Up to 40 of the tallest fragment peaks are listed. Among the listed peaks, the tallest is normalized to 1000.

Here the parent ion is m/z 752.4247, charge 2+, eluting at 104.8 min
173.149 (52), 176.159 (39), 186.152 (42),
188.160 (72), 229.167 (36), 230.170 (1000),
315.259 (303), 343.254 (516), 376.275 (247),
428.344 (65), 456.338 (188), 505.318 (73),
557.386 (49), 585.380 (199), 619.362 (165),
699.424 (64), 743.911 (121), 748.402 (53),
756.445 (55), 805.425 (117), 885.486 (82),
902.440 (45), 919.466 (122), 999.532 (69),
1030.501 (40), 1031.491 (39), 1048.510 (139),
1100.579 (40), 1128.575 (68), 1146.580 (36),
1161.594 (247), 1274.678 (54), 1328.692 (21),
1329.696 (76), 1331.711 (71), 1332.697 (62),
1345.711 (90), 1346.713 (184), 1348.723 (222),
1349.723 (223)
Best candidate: [+229.1629]-IIENGENEK[+229.1629]
Match confidence: 99%
Formula: C59[13C]8H112N14[15N]2O22
Calculated monoisotopic mass: 1502.8346 Da
Precursor mass error: +0.2 ppm
Bond coverage: 8 of 8
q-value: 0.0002
Protein match: Oligoribonuclease, mitochondrial (REXO2, Q9Y3B8)
Protein positions: 226-234
Organism: Homo sapiens
Precursor neutral mass: 1502.835 Da
Order taken from the database: none
Peaks accounted for: y1 +K[+229.1629] 376.28; y2 +E 505.32; y3 +N 619.36; y4 +E 748.40; y5 +G 805.43; y6 +N 919.47; y7 +E 1048.51; y8 +I 1161.59; b1 +[+229.1629]-I 343.25; b2 +I 456.34; b3 +E 585.38; b4 +N 699.42; b5 +G 756.45; b6 +E 885.49; b7 +N 999.53; b8 +E 1128.58; y6-NH3 902.44; y7-H2O 1030.50; y7-NH3 1031.49; a1 315.26; a2 428.34; a3 557.39; a8 1100.58; prec-NH3^2 743.91; cleaved tag 230.17

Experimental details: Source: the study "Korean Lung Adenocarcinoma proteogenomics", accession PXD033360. Sample source (organism): Homo sapiens. The sample: material: lung tissue; clinical group: never-smoker lung adenocarcinoma without EGFR or ALK alteration; extract: tryptic peptides, high-pH reversed-phase fraction, global proteome; fraction: 4. The sample was digested using trypsin. Precursors were fragmented using HCD; instrument: Q Exactive.